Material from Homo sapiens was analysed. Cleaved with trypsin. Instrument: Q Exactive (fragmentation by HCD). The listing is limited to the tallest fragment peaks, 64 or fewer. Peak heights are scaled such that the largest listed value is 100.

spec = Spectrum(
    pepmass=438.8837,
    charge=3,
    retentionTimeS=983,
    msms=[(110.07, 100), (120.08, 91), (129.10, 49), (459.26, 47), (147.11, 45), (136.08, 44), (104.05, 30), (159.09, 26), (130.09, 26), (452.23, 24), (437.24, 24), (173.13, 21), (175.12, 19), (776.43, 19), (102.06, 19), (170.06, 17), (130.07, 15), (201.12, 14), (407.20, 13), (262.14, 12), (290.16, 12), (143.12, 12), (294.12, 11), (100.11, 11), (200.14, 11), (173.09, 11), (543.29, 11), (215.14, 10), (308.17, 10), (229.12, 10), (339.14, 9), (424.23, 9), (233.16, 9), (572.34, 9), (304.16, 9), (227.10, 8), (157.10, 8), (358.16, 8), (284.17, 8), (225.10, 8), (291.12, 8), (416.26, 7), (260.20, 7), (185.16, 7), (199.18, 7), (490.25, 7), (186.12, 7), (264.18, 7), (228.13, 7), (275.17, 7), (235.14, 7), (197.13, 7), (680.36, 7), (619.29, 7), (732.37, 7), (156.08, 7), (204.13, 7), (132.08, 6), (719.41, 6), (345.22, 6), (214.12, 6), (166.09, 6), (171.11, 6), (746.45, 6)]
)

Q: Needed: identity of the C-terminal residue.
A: Lysine, written K.

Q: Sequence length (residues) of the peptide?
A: 11 residues in total.

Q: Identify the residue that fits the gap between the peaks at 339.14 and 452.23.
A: Gap: 113.09 | Match: leucine or isoleucine (L/I) | Residue mass: 113.08

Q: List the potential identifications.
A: HSNLMLEDLDK
Chance of being right: 99%
Other candidates: nothing close

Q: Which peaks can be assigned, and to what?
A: imm(E) = 102.06, imm(M) = 104.05, imm(H) = 110.07, y1-H2O = 129.10, y1-NH3 = 130.09, y1 = 147.11, b2 = 225.10, y2 = 262.14, b3 = 339.14, internal-LED = 358.16, a4 = 424.23, b4 = 452.23, y4 = 490.25, y5 = 619.29, y6 = 732.37
Another precursor seems to contribute: VGFLPSAGK (2+), giving b2 = 157.10, y2 = 204.13, y3 = 275.17, b3 = 304.16, y5 = 459.26, y6 = 572.34, y7 = 719.41, y8 = 776.43